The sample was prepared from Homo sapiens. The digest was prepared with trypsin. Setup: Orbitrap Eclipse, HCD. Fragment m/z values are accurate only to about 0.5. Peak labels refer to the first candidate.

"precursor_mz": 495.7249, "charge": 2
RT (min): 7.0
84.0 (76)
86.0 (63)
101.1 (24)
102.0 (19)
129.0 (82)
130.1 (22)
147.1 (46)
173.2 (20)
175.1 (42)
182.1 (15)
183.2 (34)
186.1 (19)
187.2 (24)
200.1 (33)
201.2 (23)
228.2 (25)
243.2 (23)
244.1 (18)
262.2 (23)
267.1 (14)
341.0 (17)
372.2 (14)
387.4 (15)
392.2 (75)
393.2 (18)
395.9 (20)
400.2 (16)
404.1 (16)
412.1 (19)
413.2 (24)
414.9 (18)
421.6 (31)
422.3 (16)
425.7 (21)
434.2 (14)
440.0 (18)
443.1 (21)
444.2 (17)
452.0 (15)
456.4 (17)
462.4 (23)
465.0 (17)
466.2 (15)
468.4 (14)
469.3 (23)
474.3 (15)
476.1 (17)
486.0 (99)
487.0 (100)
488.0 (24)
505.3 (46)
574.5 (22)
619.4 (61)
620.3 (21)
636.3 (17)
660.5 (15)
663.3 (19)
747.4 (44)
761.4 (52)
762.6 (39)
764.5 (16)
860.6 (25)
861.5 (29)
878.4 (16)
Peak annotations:
  175.1 y1 +R
  392.2 y3 +GC(+57.02)
  505.3 y4 +I
  619.4 y5 +N
  747.4 y6 +Q
  187.2 b2 +AD
  244.1 b3 +G
  372.2 b4 +Q
  487.0 precursor-H2O(2+)
  86.0 immonium L/I
  393.2 y3 M+1
  620.3 y5 M+1
Peptide: ADGQNIGC(+57.02)R
Chance of being right: 99%
Modifications: carbamidomethylation on C8 | Elemental formula: C37H63N15O15S | Calculated mass: 989.4349 Da | Precursor error: +0.4 ppm | Matched intensity: 29% | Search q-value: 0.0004 | Source protein: Interleukin-13 receptor subunit alpha-2 (IL13RA2, Q14627) | Location: 190-198 | Protein's organism: Homo sapiens | Order taken from the database: A1-D2, G7-C8